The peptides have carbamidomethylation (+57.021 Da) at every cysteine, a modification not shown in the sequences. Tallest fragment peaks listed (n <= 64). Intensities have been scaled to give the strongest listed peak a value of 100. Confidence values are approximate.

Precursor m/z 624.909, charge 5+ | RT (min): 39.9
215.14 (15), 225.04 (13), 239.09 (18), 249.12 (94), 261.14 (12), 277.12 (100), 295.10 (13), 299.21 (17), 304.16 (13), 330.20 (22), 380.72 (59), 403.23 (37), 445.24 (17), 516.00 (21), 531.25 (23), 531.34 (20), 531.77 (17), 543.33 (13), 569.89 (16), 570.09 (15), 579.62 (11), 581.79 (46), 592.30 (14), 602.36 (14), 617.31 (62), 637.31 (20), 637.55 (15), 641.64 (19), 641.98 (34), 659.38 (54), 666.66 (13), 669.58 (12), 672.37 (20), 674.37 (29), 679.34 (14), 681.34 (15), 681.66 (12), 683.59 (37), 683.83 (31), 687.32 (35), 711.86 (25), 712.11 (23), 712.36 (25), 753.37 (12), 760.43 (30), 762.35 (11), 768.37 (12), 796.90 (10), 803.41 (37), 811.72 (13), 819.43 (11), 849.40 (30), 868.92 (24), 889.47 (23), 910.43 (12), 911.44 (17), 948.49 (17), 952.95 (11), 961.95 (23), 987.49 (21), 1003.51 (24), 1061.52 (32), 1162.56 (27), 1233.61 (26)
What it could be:
* FELGKLMELHGEGSSSGKATGDETGAKVER	confident, 99%
Modified residues: none
Bond coverage: 20 of 29
Observed mass: 3119.509 Da
Order not shown by the fragments: F1-E2, L3-K5, G11-E12, G13-S14, S16-G17, G21-D22, A26-K27, E29-R30
Peaks accounted for:
277.12 → b2
249.12 → a2
617.31 → y12^2
380.72 → y7^2
659.38 → y6
581.79 → y11^2
403.23 → y3
687.32 → y21^3
641.98 → y20^3 iso1
1061.52 → y10
683.83 → b12-H2O^2
849.40 → y25^3
760.43 → y7
1162.56 → y11
1233.61 → y12
712.36 → b13-H2O^2
868.92 → y18^2
889.47 → y8
961.95 → y20^2
330.20 → y6^2
987.49 → y9-NH3
641.64 → y20^3
948.49 → b8
299.21 → internal LGK
445.24 → y8^2
681.34 → y13^2
602.36 → y5
304.16 → y2
811.72 → y24^3
753.37 → y15^2
952.95 → y20-H2O^2
819.43 → b7
579.62 → y18^3
796.90 → y16^2

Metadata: The sample under study is from Homo sapiens. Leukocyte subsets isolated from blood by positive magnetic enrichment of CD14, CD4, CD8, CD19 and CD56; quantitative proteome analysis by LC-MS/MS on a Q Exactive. The sample: clinical group: rheumatoid arthritis; material: CD14+ monocytes; method: LC-MS/MS Q Exactive. Proteins were cut into peptides with trypsin. Fragmentation | HCD.